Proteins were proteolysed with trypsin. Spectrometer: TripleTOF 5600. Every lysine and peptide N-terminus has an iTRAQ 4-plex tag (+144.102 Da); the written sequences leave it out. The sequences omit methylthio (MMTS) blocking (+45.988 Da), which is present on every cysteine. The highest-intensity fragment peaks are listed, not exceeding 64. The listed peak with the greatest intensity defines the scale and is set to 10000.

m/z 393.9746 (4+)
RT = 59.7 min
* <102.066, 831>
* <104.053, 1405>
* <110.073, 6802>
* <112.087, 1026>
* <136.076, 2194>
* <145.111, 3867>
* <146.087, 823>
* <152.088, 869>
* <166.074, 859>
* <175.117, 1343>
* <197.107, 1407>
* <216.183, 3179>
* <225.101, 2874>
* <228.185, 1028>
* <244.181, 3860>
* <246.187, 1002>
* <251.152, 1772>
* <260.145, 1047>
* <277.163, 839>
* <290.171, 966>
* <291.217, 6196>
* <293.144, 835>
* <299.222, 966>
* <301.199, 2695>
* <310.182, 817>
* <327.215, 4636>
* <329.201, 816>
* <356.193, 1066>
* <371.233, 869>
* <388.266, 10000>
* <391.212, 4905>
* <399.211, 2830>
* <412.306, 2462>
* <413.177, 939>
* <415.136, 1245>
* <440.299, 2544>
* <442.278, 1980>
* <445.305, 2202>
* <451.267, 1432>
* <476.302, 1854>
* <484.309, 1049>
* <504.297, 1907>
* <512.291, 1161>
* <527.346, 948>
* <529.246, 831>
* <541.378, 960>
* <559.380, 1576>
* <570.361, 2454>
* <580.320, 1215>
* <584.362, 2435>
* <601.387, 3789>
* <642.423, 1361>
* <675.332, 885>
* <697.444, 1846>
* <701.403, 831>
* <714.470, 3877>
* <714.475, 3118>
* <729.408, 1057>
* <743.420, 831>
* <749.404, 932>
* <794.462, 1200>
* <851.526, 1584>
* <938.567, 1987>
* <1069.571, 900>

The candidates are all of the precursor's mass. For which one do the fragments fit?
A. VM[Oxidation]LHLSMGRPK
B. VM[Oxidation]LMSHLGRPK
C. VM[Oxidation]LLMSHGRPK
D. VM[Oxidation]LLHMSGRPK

Option B. Matched ions (b and y): 7 for A, 10 for B, 7 for C and 7 for D.

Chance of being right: 99%
Fragment ions: y1 +K = 291.217; y2 +P = 388.266; y4 +GR = 601.387; y4++ = 301.199; y5 +L = 714.475; y6 +H = 851.526; y7 +S = 938.567; b1 +V = 244.181; b2 +M[Oxidation] = 391.212; b3 +L = 504.297; y3-NH3 = 527.346; y4-NH3 = 584.362; y5-NH3 = 697.444; b2-CH4SO = 327.215; b3-CH4SO = 440.299; a1 = 216.183; a3 = 476.302; int(HL) = 251.152; imm. M = 104.053; imm. H = 110.073; imm. R-NH3 = 112.087